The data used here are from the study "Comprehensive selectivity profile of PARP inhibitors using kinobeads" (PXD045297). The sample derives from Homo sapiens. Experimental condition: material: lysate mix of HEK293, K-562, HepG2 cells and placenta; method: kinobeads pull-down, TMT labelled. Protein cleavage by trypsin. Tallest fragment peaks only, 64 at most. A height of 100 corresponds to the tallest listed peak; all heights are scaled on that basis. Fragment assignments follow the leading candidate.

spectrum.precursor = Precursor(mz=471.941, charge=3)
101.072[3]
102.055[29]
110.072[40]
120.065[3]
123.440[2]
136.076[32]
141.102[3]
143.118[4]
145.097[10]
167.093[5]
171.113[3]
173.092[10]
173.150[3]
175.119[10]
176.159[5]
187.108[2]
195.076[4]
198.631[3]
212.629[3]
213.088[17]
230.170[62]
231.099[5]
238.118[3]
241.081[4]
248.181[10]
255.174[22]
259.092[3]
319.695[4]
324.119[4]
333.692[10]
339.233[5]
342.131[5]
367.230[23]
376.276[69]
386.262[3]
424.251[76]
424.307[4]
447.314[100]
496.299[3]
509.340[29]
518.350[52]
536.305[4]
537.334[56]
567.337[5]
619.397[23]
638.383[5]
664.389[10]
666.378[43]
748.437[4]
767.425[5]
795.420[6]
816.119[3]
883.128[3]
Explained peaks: 102.055 = E immonium; 110.072 = H immonium; 143.118 = GL-CO internal; 145.097 = TA-CO internal; 171.113 = GL internal; 173.092 = TA internal; 212.629 = b2++; 213.088 = ET-H2O internal; 230.170 = whole tag; 231.099 = ET internal; 241.081 = EE-H2O internal; 259.092 = EE internal; 333.692 = b4++; 339.233 = a1; 367.230 = b1; 376.276 = y1; 424.251 = b2; 447.314 = y2; 509.340 = a3; 518.350 = y3; 537.334 = b3; 619.397 = y4; 638.383 = a4; 666.378 = b4; 748.437 = y5; 767.425 = a5; 795.420 = b5
Proposed peptides:
  [+229.1629]-HGLEETAAK[+229.1629] 99%
Modified residues: a TMT 6/10/11-plex tag on the N-terminus and a TMT 6/10/11-plex tag on K9 | Monoisotopic mass: 1412.8029 Da | Backbone bonds with an ion: 8 of 8 | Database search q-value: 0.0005 | Protein: Estradiol 17-beta-dehydrogenase 11 (HSD17B11, Q8NBQ5) | Position in protein: 71-79 | Taxon: Homo sapiens